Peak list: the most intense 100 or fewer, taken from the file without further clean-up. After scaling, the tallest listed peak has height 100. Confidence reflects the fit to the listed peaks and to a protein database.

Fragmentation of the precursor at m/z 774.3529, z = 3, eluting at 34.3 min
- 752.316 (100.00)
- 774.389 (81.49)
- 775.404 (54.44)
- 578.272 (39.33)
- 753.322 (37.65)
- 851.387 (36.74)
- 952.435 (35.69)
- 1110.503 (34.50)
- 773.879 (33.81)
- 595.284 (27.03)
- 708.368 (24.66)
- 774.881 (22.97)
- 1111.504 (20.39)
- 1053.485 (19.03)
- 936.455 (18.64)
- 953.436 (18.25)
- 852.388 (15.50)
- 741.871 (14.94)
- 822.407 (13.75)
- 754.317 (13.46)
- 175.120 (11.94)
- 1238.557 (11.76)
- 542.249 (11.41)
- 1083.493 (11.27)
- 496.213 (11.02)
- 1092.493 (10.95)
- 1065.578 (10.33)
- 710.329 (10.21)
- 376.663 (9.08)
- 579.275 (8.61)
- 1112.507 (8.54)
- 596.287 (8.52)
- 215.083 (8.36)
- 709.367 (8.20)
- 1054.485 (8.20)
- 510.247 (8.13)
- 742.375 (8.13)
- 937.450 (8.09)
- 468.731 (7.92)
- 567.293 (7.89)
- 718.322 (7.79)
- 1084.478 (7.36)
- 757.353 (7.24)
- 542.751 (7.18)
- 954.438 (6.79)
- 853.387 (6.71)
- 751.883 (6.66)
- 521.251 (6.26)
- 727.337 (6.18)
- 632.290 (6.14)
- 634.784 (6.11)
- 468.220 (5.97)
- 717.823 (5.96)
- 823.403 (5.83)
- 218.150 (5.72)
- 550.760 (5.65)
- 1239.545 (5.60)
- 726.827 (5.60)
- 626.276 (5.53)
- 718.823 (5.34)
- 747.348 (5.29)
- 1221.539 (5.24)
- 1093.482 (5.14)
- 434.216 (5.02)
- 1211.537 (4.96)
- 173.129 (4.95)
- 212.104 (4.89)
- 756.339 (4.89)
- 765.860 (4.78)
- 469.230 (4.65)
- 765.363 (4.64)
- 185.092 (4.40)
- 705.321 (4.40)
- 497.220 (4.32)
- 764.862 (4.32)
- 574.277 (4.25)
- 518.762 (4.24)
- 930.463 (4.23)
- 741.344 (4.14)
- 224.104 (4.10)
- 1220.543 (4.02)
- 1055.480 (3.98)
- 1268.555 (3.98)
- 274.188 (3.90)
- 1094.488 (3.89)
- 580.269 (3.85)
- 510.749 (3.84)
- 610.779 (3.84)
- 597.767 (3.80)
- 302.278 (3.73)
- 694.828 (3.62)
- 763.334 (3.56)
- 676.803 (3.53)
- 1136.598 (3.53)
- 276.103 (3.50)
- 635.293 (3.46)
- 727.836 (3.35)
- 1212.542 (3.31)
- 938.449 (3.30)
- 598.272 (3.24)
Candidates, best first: {"ASAEHVINNM(+15.99)QGTTVC(+71.04)GSC(+57.02)VR": "90%"}
Elemental formula: C91H153N31O34S3 | Theoretical neutral mass: 2320.0358 Da | Precursor mass error: +0.4 ppm | Intensity explained: 63% | Source protein: RRM domain-containing protein (Esi_0144_0071, D7FKJ7) | Protein positions: 250-270 | Organism: Ectocarpus siliculosus | Observed mass: 2320.037 Da | Order not fixed by the main ion series: A1-H5
Peak labels: 175.120 y1, 212.104 b3-H2O, 274.188 y2, 276.103 internal M(+15.99)Q, 376.663 y6^2+, 434.216 y3, 468.220 a5, 468.731 b9^2+, 469.230 b9^2+ 13C, 496.213 b5, 497.220 b5 13C, 521.251 y4, 542.249 b10^2+, 542.751 b10^2+ 13C, 567.293 a6, 578.272 y5, 579.275 y5 13C, 595.284 b6, 596.287 b6 13C, 597.767 b11-NH3^2+, 598.272 b11-NH3^2+ 13C, 610.779 y11-H2O^2+, 626.276 b12-NH3^2+, 634.784 b12^2+, 676.803 b13-NH3^2+, 708.368 b7, 709.367 b7 13C, 726.827 b14-H2O^2+, 752.316 y6, 753.322 y6 13C, 822.407 b8, 823.403 b8 13C, 851.387 y7, 852.388 y7 13C, 853.387 y7 13C2, 936.455 b9, 937.450 b9 13C, 938.449 b9 13C2, 952.435 y8, 953.436 y8 13C, 954.438 y8 13C2, 1053.485 y9, 1054.485 y9 13C, 1055.480 y9 13C2, 1083.493 b10, 1092.493 y10-H2O, 1093.482 y10-NH3, 1094.488 y10-NH3 13C, 1110.503 y10, 1111.504 y10 13C, 1112.507 y10 13C2, 1211.537 b11, 1212.542 b11 13C, 1220.543 y11-H2O, 1221.539 y11-NH3, 1238.557 y11, 1268.555 b12

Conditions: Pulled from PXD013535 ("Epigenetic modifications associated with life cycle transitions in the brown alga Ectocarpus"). Source organism: Ectocarpus siliculosus. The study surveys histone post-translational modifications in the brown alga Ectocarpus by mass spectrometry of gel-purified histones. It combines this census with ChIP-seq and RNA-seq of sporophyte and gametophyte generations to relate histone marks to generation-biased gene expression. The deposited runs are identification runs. Sample conditions: strain: Ec32; material: histones from isolated nuclei; extract: acid-extracted histones, SDS-PAGE gel band, protease digest. The proteins were cleaved with trypsin. Fragmentation by HCD; spectra measured on Q Exactive HF-X.